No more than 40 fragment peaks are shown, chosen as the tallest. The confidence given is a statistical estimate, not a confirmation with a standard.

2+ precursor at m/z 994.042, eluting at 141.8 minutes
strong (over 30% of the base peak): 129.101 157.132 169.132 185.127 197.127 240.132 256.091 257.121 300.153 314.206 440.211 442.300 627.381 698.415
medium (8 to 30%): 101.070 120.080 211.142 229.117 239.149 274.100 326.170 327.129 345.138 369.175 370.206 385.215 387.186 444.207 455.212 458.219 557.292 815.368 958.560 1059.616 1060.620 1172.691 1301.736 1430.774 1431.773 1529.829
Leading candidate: AIDSAVEELTFIAGQKPVV [very high, 99%]
Mods: none
Formula: C90H147N21O29
Theoretical neutral mass: 1986.0674 Da
Protein: Large ribosomal subunit protein uL5 (rplE, P12877)
Specificity: one end was not made by the enzyme
Order taken from the database: A1-I2, F11-I12, G14-Q15, P17-V19
Peak identities: 101.070 [imm(Q)]; 120.080 [imm(F)]; 157.132 [a2]; 169.132 [PV-CO internal]; 185.127 [b2]; 197.127 [PV internal]; 229.117 [ID internal]; 256.091 [DSA-H2O internal]; 257.121 [AGQ internal]; 274.100 [DSA internal]; 300.153 [b3]; 314.206 [y3]; 369.175 [b4-H2O]; 370.206 [IAGQ internal]; 385.215 [AGQK internal]; 387.186 [b4]; 440.211 [b5-H2O]; 442.300 [y4]; 458.219 [b5]; 557.292 [b6]; 627.381 [y6]; 698.415 [y7]; 815.368 [b8]; 958.560 [y9]; 1059.616 [y10]; 1060.620 [y10 iso1]; 1172.691 [y11]; 1301.736 [y12]; 1430.774 [y13]; 1431.773 [y13 iso1]; 1529.829 [y14]

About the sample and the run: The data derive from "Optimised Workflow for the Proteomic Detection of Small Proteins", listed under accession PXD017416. Origin (species): Bacillus subtilis subsp. subtilis str. 168. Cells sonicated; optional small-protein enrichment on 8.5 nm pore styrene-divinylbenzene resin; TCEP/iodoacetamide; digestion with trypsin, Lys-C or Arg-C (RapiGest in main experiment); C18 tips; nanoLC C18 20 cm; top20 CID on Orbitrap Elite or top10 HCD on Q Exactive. Experimental condition: strain: 168 trp+; material: cells (intracellular proteins); extract: Lys-C digest; method: Q Exactive, HCD. The protein sample was treated with trypsin for digestion. Fragmentation used: HCD.